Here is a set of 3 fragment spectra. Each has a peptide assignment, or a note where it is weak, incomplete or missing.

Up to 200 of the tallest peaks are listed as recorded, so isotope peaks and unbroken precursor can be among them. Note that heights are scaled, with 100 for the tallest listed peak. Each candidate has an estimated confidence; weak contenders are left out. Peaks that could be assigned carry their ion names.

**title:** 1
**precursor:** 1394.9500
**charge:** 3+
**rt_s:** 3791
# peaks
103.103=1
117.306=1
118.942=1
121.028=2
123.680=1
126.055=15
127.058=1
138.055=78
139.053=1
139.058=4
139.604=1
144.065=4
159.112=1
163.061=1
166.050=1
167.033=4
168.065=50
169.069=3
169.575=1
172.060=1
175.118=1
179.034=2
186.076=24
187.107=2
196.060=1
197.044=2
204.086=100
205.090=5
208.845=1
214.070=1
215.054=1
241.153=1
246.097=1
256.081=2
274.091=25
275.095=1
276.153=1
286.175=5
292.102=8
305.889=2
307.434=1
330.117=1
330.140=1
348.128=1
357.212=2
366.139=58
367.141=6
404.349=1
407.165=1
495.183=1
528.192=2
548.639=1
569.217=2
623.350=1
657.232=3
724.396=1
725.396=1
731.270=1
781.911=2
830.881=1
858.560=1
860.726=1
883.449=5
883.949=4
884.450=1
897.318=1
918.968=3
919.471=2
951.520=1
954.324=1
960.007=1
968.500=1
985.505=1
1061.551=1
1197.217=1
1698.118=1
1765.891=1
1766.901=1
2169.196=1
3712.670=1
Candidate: not identified

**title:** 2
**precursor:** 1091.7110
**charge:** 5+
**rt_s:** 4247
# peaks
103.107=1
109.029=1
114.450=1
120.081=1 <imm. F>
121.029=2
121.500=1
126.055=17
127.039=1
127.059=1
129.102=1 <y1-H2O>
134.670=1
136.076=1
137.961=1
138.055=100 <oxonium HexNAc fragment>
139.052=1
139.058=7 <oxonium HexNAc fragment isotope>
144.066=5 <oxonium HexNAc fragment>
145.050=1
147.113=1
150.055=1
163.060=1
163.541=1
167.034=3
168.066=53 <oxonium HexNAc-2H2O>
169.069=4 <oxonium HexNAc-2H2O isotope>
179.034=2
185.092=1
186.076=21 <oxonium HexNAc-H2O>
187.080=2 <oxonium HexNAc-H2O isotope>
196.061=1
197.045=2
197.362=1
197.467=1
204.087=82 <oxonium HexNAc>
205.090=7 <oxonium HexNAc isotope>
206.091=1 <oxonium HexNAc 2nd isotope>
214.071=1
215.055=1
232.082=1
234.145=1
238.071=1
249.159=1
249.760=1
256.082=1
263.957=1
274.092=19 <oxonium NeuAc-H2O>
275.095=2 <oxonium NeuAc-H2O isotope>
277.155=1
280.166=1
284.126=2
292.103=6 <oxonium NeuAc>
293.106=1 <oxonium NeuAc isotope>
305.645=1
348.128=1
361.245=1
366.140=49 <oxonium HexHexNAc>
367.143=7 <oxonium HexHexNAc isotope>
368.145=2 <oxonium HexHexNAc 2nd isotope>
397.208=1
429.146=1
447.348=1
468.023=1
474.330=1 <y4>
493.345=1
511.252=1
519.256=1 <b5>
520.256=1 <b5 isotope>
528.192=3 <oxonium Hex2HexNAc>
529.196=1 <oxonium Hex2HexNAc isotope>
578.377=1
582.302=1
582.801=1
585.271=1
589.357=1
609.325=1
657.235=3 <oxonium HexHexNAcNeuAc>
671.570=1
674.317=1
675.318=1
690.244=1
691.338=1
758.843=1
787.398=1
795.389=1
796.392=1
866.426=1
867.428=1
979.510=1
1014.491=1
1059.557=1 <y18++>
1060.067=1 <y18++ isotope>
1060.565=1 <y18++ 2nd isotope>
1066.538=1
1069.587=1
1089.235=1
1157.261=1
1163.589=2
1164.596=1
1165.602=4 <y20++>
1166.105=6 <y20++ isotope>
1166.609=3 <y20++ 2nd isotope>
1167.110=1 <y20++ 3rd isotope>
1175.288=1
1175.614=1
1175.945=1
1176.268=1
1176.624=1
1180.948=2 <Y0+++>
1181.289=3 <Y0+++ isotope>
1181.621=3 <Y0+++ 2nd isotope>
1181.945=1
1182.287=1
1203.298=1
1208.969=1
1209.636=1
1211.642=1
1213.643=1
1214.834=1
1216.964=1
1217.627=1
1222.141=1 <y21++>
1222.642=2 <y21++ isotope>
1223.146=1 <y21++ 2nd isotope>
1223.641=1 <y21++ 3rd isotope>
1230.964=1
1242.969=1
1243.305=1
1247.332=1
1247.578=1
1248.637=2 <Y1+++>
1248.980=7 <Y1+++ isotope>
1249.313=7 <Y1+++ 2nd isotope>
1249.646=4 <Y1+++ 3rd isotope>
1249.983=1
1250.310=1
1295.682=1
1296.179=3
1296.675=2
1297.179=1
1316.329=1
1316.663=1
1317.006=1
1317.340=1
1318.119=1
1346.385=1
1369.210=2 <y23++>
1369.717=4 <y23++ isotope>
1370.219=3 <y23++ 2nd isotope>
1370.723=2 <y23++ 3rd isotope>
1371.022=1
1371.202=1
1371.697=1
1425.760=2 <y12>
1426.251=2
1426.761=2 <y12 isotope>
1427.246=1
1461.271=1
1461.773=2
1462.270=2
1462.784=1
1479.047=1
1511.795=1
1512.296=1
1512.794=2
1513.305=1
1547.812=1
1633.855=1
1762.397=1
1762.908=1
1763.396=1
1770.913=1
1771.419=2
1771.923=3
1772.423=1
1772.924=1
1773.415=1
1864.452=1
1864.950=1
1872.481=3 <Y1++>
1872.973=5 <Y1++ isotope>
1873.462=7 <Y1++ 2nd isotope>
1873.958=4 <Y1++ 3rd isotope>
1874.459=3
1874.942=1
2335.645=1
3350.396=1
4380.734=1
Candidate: YLGN[Glycan:HexNAc4Hex5NeuAc1]ATAIFFLPDEGKLQHLENELTHDIITK, 90%
PTMs: an N-glycan of composition HexNAc4Hex5NeuAc1 on N4

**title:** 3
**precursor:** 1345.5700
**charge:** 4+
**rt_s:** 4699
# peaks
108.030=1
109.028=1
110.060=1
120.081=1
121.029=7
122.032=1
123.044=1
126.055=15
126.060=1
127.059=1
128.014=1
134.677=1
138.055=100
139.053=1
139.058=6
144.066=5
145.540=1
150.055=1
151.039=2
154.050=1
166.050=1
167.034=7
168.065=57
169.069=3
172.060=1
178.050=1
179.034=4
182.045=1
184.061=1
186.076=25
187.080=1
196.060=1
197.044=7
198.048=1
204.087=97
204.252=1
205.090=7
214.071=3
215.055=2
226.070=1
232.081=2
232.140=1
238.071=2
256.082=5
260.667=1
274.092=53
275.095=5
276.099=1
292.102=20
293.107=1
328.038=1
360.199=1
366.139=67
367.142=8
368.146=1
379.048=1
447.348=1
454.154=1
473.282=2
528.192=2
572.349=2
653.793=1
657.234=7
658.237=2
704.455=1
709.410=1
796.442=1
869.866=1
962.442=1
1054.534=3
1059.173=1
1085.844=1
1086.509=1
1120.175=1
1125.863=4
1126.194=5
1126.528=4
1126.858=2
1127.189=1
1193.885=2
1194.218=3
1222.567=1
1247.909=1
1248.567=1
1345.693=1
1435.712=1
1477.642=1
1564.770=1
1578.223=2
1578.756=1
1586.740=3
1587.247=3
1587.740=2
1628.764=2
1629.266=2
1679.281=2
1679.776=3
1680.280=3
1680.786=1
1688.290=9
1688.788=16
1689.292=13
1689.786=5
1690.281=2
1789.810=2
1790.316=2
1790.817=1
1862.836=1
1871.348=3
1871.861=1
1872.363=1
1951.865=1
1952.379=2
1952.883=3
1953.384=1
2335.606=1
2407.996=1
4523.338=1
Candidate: no reliable match

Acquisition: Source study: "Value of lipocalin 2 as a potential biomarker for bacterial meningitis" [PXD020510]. This one is from Homo sapiens. enzyme=trypsin. Acquisition instrument: Q Exactive HF.